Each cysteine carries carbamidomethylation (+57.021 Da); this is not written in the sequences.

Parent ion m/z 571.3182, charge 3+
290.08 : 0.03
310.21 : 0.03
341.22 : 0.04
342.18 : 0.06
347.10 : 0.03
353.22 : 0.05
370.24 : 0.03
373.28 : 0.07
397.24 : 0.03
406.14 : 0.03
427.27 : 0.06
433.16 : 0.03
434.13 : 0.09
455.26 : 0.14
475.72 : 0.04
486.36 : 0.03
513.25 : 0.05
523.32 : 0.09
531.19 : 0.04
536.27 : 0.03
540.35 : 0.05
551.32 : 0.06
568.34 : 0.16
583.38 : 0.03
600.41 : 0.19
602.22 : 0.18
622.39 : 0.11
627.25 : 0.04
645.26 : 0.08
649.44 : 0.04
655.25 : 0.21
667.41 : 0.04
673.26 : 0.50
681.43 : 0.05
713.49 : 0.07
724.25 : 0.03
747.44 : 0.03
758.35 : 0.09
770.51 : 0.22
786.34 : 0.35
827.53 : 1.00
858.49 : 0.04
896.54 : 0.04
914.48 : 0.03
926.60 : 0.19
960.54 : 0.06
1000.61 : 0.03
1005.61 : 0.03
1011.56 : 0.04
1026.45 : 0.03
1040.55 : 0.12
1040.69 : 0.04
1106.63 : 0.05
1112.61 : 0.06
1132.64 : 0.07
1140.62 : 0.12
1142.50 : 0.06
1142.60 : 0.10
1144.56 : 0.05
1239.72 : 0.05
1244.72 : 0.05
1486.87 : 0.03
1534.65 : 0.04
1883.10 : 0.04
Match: SGECPAALVGGINLLLK
Est. probability: 99%
Monoisotopic mass: 1710.9338 Da
Share of listed intensity explained: 58%
Bond coverage: 11 of 16
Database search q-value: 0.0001
Protein: Fatty acid synthase (Fasn, P19096)
Position in protein: 177-193
Species: Mus musculus
Observed mass: 1710.933 Da
Peak labels:
341.22 → internal INL
347.10 → internal GEC
373.28 → y3
434.13 → b4
486.36 → y4
531.19 → b5
583.38 → y5-NH3
600.41 → y5
602.22 → b6
645.26 → a7
655.25 → b7-H2O
673.26 → b7
713.49 → y6
758.35 → a8
770.51 → y7
786.34 → b8
827.53 → y8
926.60 → y9

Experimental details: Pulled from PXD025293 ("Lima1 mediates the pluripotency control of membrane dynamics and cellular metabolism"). Derived from Mus musculus. Peptides were produced with trypsin as the protease. The instrument in this experiment was timsTOF Pro. Fragment peaks have been charge-reduced to 1+ wherever their charge could be determined.